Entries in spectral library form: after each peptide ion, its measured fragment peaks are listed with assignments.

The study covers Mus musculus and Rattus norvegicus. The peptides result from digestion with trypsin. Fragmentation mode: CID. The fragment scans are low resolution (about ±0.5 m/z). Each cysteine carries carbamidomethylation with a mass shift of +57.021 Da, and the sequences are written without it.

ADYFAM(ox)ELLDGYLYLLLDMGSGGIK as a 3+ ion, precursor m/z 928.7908
> [461.2, 230] = y5
> [518.3, 313] = y6
> [519.4, 82] = y6 isotope
> [649.4, 218] = y7
> [650.3, 88] = y7 isotope
> [703.6, 145] = b12++
> [715.5, 77] = b6
> [731.6, 93]
> [746.5, 129]
> [759.8, 115] = b13++
> [760.5, 100]
> [764.4, 999] = y8
> [765.4, 303] = y8 isotope
> [766.4, 86]
> [799.2, 83]
> [826.7, 118]
> [840.6, 87]
> [841.8, 303] = b14++
> [842.4, 82]
> [844.5, 89] = b7
> [859.9, 96]
> [877.5, 420] = y9
> [878.5, 390]
> [879.5, 105]
> [885.6, 83]
> [889.7, 97]
> [898.2, 461] = b15++
> [899.1, 127]
> [902.7, 94]
> [940.0, 88]
> [951.6, 95]
> [954.9, 316] = b16++
> [955.5, 156]
> [957.5, 131] = b8
> [958.4, 76] = b8 isotope
> [973.7, 193]
> [990.6, 162] = y10
> [991.6, 221]
> [1011.3, 150] = b17++
> [1012.2, 183]
> [1020.3, 111]
> [1058.7, 82]
> [1065.8, 108]
> [1070.6, 190] = b9
> [1071.8, 120] = b9 isotope
> [1099.7, 84]
> [1103.8, 183] = y11
> [1113.8, 153]
> [1163.1, 201]
> [1163.8, 96]
> [1179.7, 105]
> [1180.9, 79]
> [1185.7, 98] = b10
> [1186.7, 82] = b10 isotope
> [1195.0, 98]
> [1206.8, 104]
> [1207.8, 152]
> [1320.2, 223]
> [1406.7, 190]
> [1407.8, 80]
> [1518.7, 108] = b13
> [1519.7, 223]
> [1682.9, 105]
> [1796.0, 117]
Match probability: 99%

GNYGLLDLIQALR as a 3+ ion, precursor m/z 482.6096
> [172.1, 45] = b2
> [175.1, 81] = y1
> [182.0, 23]
> [229.1, 58]
> [235.2, 93]
> [244.1, 47]
> [288.2, 157] = y2
> [290.2, 40]
> [296.1, 21]
> [300.6, 142] = b6-H2O++ or y5++
> [335.1, 52] = b3
> [341.2, 23]
> [342.3, 55] = y3-NH3
> [347.5, 32]
> [352.3, 23]
> [357.3, 63] = y6++
> [359.2, 384] = y3
> [375.2, 90] = b4-NH3
> [383.3, 42]
> [392.2, 22] = b4
> [406.0, 44]
> [409.4, 72]
> [410.3, 23]
> [414.7, 287] = y7++ or b8-H2O++
> [423.8, 65] = b8++
> [427.3, 42]
> [437.3, 51]
> [443.3, 26]
> [448.4, 22]
> [451.6, 22]
> [452.3, 35]
> [453.4, 26]
> [454.3, 24]
> [455.3, 44]
> [487.3, 999] = y4
> [488.2, 130]
> [505.3, 137] = b5
> [528.1, 34] = y9++
> [535.5, 30]
> [544.4, 58] = b10++
> [547.7, 24]
> [556.4, 126] = y10++
> [557.0, 29]
> [570.7, 28]
> [579.9, 74] = b11++
> [583.5, 60]
> [600.4, 328] = y5
> [601.3, 148] = y5 isotope
> [616.6, 25]
> [618.4, 121] = b6
> [625.5, 35]
> [629.0, 34]
> [638.0, 315] = y11++
> [713.5, 62] = y6
> [716.5, 31]
> [733.5, 144] = b7
> [753.5, 35]
> [788.4, 24]
> [811.5, 49]
> [828.5, 109] = y7
> [829.5, 182]
> [846.5, 347] = b8
> [941.7, 21] = y8
> [959.6, 67] = b9
Match probability: 99%

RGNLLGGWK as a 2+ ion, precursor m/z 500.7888
> [147.1, 84] = y1
> [159.1, 235] = imm(W)
> [228.1, 72]
> [288.1, 176]
> [298.1, 101]
> [328.2, 67] = b3
> [333.2, 143] = y2
> [386.2, 69]
> [387.4, 90]
> [390.2, 144] = y3
> [395.2, 69]
> [401.2, 102]
> [404.4, 108]
> [408.2, 81]
> [413.4, 184]
> [414.3, 154]
> [418.6, 89]
> [424.4, 78]
> [427.4, 122]
> [440.3, 187]
> [441.3, 259] = b4
> [442.3, 96] = b4 isotope
> [443.4, 102]
> [444.3, 70]
> [447.3, 500] = y4
> [448.3, 69] = y4 isotope
> [449.4, 75]
> [455.3, 129]
> [456.4, 69]
> [457.5, 88]
> [465.2, 90]
> [466.3, 314]
> [469.4, 165]
> [471.2, 122]
> [472.3, 84]
> [473.5, 133]
> [526.4, 264] = a5
> [554.3, 622] = b5
> [560.4, 150] = y5
> [583.3, 73] = a6
> [584.3, 119]
> [594.5, 76]
> [611.3, 387] = b6
> [625.4, 112]
> [629.5, 73]
> [640.4, 127] = a7
> [651.3, 148] = b7-NH3
> [667.5, 75]
> [668.4, 999] = b7
> [669.3, 81] = b7 isotope
> [686.4, 72]
> [712.4, 113]
> [772.4, 176]
> [773.5, 107]
> [809.4, 92]
> [826.5, 433]
> [827.4, 343]
> [828.4, 172]
> [837.5, 83] = b8-NH3
> [844.5, 84] = y8
> [854.5, 816] = b8
> [855.5, 81] = b8 isotope
> [872.5, 154]
> [941.6, 102]
Match probability: 99%

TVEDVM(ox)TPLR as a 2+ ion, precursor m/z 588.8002
> [173.1, 116] = a2
> [199.0, 49]
> [201.1, 116] = b2
> [234.1, 67]
> [246.2, 47]
> [274.1, 48]
> [330.2, 62] = b3
> [343.2, 52]
> [385.3, 189] = y3
> [414.3, 61]
> [423.2, 106]
> [442.5, 87]
> [445.2, 108] = b4
> [465.9, 172]
> [467.1, 48]
> [470.8, 206]
> [473.3, 148]
> [479.8, 103] = y8-H2O++
> [482.3, 125]
> [483.3, 71]
> [486.3, 220] = y4
> [488.6, 156]
> [516.5, 49]
> [526.3, 147] = b5-H2O
> [531.3, 56]
> [534.4, 46]
> [538.4, 67] = y9++
> [542.3, 69]
> [544.3, 100] = b5
> [545.2, 72]
> [546.3, 86]
> [547.4, 67]
> [548.3, 76]
> [549.5, 51]
> [553.3, 53]
> [554.3, 66]
> [555.4, 51]
> [556.4, 130]
> [559.5, 61]
> [560.4, 59]
> [561.4, 69]
> [562.3, 63]
> [611.2, 104]
> [612.4, 52]
> [615.5, 69]
> [630.4, 78]
> [633.4, 339] = y5
> [647.4, 68]
> [673.2, 84]
> [732.6, 198] = y6
> [761.7, 103]
> [762.5, 51]
> [768.5, 47]
> [774.5, 51]
> [782.2, 46]
> [792.4, 47] = b7
> [833.4, 111]
> [834.5, 46]
> [847.4, 263] = y7
> [884.4, 100]
> [885.4, 50]
> [897.4, 70]
> [958.5, 120] = y8-H2O
> [976.5, 999] = y8
Match probability: 99%

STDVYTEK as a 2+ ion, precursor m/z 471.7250
> [143.0, 50]
> [161.1, 53] = a2
> [175.1, 63]
> [189.1, 167] = b2
> [244.1, 131]
> [255.1, 54]
> [272.2, 52]
> [286.1, 113] = b3-H2O
> [304.1, 104] = b3
> [365.4, 49]
> [366.4, 47]
> [369.4, 49]
> [371.3, 48]
> [374.3, 57]
> [375.2, 77] = a4
> [377.2, 143] = y3
> [381.3, 53]
> [382.4, 53]
> [385.3, 58] = b4-H2O
> [398.3, 57]
> [400.3, 56]
> [403.2, 90] = b4
> [407.3, 52]
> [409.2, 70]
> [410.2, 76]
> [411.3, 81]
> [414.5, 55]
> [419.3, 49]
> [420.6, 67]
> [421.5, 58]
> [422.5, 271]
> [423.3, 139]
> [425.3, 56]
> [426.3, 79]
> [427.4, 167]
> [428.2, 93]
> [430.5, 88]
> [431.4, 80]
> [433.1, 611]
> [435.4, 145]
> [436.3, 134]
> [437.3, 70]
> [438.5, 100]
> [439.5, 245]
> [440.4, 205]
> [441.5, 83]
> [442.4, 105]
> [443.3, 76]
> [444.4, 160]
> [445.3, 96]
> [447.6, 71]
> [508.3, 58]
> [527.5, 117]
> [540.3, 462] = y4
> [583.7, 96]
> [619.6, 86]
> [620.3, 55]
> [639.4, 253] = y5
> [698.4, 117]
> [699.4, 53]
> [738.4, 56]
> [754.4, 999] = y6
> [785.4, 61]
> [865.4, 131]
Match probability: 99%